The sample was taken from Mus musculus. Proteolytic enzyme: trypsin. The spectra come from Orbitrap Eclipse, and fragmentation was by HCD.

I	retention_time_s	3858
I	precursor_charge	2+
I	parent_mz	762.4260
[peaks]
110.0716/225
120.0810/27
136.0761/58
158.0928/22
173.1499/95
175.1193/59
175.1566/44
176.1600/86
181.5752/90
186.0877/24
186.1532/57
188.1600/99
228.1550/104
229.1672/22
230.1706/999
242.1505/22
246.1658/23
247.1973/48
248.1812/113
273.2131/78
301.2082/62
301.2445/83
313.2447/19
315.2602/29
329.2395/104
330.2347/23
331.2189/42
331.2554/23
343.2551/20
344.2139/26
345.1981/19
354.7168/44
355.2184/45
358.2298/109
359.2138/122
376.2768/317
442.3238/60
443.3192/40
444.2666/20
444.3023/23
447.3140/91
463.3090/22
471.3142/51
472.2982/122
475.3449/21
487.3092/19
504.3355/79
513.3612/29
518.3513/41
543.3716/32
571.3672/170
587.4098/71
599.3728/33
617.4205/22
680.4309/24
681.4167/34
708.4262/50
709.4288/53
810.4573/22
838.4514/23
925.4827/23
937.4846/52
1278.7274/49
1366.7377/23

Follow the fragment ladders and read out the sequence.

Precursor: m/z 762.4260; charge: 2+; neutral mass: 1522.837 Da.

From the C-terminus, the y series, with water plus one proton (19.018) as its origin:
y1 376.2768: +357.2590 = K(+229.16)
y ion 838.4514: +462.1746 = an open gap
y ion 925.4827: +87.0313 = S
Mass difference, last y ion to MH+: 598.36 = an open gap

Beginning at a proton (1.007), read the b ions from the N-terminus:
b1 301.2082: +300.2009 = A with the terminal +229.16
b2 358.2298: +57.0216 = G
b3 471.3142: +113.0844 = L/I
b4 599.3728: +128.0586 = Q

Reading, N- to C-terminus: (tmt)-AGLQS<462.1746>K(tmt) (unresolved stretches are given as masses). L = Leu or Ile.

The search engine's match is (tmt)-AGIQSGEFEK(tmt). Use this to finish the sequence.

The gap of 462.1746 is GEFE, calculated 462.175.
Total: 1522.840 Da calculated, 1522.837 Da from the precursor.

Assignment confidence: 0.99
Peak annotations:
120.0810,F immonium
230.1706,intact tag
273.2131,a1
301.2082,b1
330.2347,a2
358.2298,b2
376.2768,y1
443.3192,a3
471.3142,b3
487.3092,y2-H2O
599.3728,b4
838.4514,y5
925.4827,y6
Further peaks fit a co-eluting peptide: (tmt)-EIVHIQAGQC(cam)GNQIGAK(tmt) [z=3] - y2 447.3140, b2 472.2982, y3 504.3355, b3 571.3672, y4 617.4205, b4 708.4262